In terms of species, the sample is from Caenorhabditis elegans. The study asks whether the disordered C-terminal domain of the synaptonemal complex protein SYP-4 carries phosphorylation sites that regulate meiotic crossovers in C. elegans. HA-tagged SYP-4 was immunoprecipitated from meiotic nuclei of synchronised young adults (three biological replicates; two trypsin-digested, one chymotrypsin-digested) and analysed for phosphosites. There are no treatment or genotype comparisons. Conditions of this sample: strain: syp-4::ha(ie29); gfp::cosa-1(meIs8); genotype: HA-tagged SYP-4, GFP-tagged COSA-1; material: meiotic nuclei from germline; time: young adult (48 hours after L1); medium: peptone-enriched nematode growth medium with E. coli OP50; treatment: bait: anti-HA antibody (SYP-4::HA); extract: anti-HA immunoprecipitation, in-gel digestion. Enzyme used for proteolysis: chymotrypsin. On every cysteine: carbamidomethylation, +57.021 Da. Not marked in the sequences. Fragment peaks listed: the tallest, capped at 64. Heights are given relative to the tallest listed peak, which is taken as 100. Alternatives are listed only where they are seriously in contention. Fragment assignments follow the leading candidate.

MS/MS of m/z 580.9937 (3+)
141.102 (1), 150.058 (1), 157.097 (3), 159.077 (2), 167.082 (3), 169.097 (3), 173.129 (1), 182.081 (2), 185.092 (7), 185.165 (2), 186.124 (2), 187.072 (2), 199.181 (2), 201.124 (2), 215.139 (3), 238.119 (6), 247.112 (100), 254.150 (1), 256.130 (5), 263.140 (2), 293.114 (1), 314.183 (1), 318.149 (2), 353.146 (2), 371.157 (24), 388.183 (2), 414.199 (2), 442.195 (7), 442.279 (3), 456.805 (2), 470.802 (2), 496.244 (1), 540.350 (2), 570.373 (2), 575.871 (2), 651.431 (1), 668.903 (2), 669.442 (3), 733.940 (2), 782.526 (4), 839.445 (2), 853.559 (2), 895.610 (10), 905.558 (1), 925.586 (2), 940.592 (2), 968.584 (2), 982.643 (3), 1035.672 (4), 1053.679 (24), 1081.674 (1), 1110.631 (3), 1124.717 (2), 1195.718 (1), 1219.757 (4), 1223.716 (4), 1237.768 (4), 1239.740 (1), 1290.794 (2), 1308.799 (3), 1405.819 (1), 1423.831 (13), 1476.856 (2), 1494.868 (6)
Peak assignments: 150.058 y1; 247.112 y2; 318.149 y3; 186.124 b2; 314.183 b4; 442.279 b5; 570.373 b6; 669.442 b7; 782.526 b8; 895.610 b9; 982.643 b10; 1053.679 b11; 575.871 b12^2; 1237.768 b13; 1308.799 b14; 1423.831 b15; 1494.868 b16; 169.097 b2-NH3; 651.431 b7-H2O; 1035.672 b11-H2O; 1219.757 b13-H2O; 1290.794 b14-H2O; 1405.819 b15-H2O; 1476.856 b16-H2O; 157.097 int. PS-CO; 159.077 int. SA; 167.082 int. PS-H2O; 173.129 int. IS-CO; 185.092 int. PS; 187.072 int. AD; 201.124 int. IS; 238.119 int. SAP-H2O; 256.130 int. SAP; 371.157 int. PSAD; 442.195 int. PSADA
Likeliest peptide: KGGAKKVIISAPSADAPM
Confidence in the match: very strong, 99%
Competing matches: none
Molecular formula: C76H133N21O23S; Theoretical neutral mass: 1739.9604 Da; Mass error: -0.6 ppm; Bond coverage: 15 of 17; Measured neutral mass: 1739.959 Da; Stretches of unproven order: K1-G2, G3-A4